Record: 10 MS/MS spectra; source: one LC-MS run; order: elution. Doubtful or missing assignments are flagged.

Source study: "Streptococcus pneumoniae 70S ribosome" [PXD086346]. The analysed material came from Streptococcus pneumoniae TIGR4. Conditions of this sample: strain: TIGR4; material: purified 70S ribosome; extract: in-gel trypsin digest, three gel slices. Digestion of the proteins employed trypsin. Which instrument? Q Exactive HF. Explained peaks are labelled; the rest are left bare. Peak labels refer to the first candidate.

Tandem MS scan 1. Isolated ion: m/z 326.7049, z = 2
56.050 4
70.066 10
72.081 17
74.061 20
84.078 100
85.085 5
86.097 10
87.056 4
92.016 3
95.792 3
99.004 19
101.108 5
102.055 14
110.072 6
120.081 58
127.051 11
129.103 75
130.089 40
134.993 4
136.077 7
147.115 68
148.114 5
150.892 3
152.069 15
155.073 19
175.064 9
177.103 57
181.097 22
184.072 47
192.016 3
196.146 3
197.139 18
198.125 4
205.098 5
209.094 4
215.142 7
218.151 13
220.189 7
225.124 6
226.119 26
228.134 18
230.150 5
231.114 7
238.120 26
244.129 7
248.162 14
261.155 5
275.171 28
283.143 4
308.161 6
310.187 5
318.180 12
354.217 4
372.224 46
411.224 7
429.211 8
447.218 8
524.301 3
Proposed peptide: no reliable match

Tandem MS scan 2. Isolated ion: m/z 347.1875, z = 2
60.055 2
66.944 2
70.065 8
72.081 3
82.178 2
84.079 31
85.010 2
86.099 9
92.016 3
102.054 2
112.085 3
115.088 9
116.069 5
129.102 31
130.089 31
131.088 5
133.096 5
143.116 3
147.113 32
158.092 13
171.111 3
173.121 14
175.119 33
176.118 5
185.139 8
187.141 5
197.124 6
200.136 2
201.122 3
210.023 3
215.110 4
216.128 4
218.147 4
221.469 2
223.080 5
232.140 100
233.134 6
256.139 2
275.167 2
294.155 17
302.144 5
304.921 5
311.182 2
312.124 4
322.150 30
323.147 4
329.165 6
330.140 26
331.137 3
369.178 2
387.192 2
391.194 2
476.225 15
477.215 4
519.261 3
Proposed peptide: unassigned

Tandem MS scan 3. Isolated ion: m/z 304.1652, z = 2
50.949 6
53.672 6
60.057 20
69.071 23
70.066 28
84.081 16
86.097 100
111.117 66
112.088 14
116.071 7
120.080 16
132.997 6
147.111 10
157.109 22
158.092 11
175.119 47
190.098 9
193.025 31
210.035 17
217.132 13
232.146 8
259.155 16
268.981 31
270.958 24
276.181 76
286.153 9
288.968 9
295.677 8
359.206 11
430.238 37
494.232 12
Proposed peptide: no confident match

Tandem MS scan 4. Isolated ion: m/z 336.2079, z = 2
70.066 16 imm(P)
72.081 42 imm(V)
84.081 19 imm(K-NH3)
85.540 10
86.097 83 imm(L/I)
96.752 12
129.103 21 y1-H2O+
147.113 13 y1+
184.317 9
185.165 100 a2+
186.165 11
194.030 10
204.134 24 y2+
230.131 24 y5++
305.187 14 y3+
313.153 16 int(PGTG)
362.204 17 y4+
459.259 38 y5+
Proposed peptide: LVPGTGK (90%)
Explained intensity: 89%
Protein's organism: Streptococcus pneumoniae

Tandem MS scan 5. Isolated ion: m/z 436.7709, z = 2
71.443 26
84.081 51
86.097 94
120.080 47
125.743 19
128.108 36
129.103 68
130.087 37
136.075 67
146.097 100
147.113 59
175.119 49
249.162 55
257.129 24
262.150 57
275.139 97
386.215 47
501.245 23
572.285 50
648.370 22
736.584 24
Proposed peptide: unknown

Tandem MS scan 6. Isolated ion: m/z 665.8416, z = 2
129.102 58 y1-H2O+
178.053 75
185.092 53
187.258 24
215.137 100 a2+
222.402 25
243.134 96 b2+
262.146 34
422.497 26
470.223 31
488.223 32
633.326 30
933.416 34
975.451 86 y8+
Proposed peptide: ELLPEETKEDK (60%)

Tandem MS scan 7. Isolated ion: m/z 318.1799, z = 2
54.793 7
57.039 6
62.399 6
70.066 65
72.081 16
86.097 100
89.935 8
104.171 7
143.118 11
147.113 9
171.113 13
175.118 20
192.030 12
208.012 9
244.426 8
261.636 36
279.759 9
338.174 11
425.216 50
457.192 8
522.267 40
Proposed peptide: no peptide assigned

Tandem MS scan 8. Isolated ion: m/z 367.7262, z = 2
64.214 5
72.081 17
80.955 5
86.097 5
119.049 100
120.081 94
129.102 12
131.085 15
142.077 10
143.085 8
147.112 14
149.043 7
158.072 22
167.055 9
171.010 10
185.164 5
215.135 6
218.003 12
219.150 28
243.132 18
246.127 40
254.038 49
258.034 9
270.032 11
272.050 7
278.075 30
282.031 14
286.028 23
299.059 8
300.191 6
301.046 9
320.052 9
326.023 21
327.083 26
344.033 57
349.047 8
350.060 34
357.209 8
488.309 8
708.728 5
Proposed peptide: unidentified

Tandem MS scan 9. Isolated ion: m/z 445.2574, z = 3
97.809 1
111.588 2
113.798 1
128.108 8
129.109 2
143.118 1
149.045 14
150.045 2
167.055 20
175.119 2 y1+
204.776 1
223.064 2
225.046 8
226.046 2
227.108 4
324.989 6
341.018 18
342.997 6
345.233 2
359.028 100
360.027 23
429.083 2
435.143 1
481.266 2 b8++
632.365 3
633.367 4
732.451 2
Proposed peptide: VDEVYRAKVVR (35%)

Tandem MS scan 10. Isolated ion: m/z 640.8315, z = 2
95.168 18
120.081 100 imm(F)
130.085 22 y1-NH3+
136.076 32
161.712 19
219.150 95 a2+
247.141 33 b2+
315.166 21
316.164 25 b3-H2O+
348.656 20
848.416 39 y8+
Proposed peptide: VFSVGGDLVEMK (60%)